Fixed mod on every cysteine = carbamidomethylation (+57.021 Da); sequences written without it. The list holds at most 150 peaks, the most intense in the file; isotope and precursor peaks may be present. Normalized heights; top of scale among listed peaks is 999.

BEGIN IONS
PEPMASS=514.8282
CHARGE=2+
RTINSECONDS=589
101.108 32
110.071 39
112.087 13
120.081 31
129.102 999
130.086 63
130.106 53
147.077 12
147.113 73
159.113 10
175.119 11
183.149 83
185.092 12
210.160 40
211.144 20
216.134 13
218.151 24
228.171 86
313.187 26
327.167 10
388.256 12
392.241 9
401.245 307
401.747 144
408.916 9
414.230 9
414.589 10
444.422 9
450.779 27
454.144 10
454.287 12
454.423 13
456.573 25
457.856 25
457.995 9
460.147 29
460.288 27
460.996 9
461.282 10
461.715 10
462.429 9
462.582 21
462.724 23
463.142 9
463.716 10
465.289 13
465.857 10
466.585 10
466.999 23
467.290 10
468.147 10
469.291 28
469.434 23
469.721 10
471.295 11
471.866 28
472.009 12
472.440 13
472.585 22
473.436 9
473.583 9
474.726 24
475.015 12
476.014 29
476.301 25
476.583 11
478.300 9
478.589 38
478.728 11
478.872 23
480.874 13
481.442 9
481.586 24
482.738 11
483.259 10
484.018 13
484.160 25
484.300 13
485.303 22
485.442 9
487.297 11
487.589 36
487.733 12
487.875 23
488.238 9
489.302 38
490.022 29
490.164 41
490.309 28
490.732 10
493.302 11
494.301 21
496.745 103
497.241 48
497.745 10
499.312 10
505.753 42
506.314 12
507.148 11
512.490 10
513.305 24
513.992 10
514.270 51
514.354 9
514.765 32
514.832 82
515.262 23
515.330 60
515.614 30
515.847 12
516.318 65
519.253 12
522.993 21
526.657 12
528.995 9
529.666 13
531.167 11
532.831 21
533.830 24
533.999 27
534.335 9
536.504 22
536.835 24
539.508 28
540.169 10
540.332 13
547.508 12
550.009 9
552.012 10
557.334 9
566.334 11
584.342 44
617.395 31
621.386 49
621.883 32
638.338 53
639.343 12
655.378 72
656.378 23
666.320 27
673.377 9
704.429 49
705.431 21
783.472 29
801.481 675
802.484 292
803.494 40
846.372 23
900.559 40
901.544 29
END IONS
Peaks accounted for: 101.108 a1 | 129.102 y1-H2O | 130.086 y1-NH3 | 130.106 y1-H2O 13C | 147.113 y1 | 210.160 b2-H2O | 211.144 b2-NH3 | 218.151 y2 | 228.171 b2 | 313.187 internal PSK | 388.256 y4 | 392.241 y8-H2O 2+ | 401.245 y8 2+ | 401.747 y8 2+ 13C | 450.779 y9 2+ | 471.295 y5-H2O | 489.302 y5 | 506.314 parent-NH3 2+ | 513.305 internal PSKTV | 584.342 internal PSKTVA | 617.395 y6 | 704.429 y7 | 705.431 y7 13C | 783.472 y8-H2O | 801.481 y8 | 802.484 y8 13C | 803.494 y8 13C2 | 900.559 y9
Candidate sequences:
1. KVPSKTVAAK 99%
Mods: none
Molecular formula: C46H85N13O13
Precursor mass error: +2.8 ppm
Matched intensity: 56%
Source protein: DNA topoisomerase 2-beta (TOP2B, Q02880)
Protein positions: 1486-1495
Observed mass: 1027.642 Da
Order not fixed by the main ion series: V7-A8

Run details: The sample material stems from Homo sapiens. MS/MS fragmentation: HCD.